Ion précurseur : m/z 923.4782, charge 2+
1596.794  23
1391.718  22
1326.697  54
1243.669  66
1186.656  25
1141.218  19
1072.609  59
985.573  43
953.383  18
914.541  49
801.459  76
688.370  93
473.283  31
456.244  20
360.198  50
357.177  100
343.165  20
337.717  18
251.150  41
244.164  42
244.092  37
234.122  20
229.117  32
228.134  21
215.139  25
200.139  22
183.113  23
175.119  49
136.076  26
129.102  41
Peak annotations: 175.119 -> y1 +R; 360.198 -> y3 +NA; 473.283 -> y4 +I; 688.370 -> y6 +SQ; 801.459 -> y7 +L; 914.541 -> y8 +L; 985.573 -> y9 +A; 1072.609 -> y10 +S; 1186.656 -> y11 +N; 1243.669 -> y12 +G; 229.117 -> b2 +ID; 357.177 -> b3 +Q; 456.244 -> b4 +V; 200.139 -> internal QV-CO; 228.134 -> internal QV; 244.092 -> internal DQ
Possible identities:
* IDQVM[Oxidation]GNSALLSQINAR 99%
Mods: oxidation on M5; Theoretical neutral mass: 1844.9414 Da; Matched intensity: 66%; Bonds covered: 13 of 16; Protein match: Transcription accessory protein (tex, B4EZJ1); Position in protein: 586-602; Organism: Proteus mirabilis; Stretches of unproven order: I1-D2, S12-Q13, N15-A16

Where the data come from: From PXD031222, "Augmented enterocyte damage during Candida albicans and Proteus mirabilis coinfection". The study's record names Candida albicans and Proteus mirabilis HI4320. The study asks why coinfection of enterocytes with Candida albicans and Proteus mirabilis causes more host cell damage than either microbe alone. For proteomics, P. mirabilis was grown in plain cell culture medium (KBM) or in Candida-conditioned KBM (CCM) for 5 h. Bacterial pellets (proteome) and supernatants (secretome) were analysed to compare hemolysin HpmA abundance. Experimental condition: strain: HI4320; medium: KBM cell culture medium; treatment: none (unconditioned medium); time: 5 h. enzyme=trypsin. MS instrument: Q Exactive HF.